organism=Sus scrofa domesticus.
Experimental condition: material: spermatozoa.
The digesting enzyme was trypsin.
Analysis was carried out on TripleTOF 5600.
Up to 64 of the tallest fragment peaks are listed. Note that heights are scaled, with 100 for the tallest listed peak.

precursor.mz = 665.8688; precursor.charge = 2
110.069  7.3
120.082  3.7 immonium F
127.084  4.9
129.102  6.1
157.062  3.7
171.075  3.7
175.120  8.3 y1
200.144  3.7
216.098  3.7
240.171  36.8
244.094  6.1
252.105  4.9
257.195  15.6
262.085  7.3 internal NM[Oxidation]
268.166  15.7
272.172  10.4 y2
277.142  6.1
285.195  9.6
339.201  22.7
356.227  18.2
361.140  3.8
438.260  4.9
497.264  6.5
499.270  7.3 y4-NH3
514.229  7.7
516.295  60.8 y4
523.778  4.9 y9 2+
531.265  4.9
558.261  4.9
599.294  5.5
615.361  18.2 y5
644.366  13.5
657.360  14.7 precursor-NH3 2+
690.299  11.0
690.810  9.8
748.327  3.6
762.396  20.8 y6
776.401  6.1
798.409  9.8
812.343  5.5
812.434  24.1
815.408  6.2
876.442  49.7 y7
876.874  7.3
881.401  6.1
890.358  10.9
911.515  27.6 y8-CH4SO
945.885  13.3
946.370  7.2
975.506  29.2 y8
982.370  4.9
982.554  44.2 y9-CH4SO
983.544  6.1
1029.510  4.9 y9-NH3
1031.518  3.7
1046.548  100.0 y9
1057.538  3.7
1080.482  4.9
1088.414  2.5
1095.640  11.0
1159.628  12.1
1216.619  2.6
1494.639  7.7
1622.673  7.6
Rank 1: KRAVNM[Oxidation]VPFPR 90%
Precursor mass error: -8.2 ppm
Bonds covered: 8 of 10
Precursor neutral mass: 1329.723 Da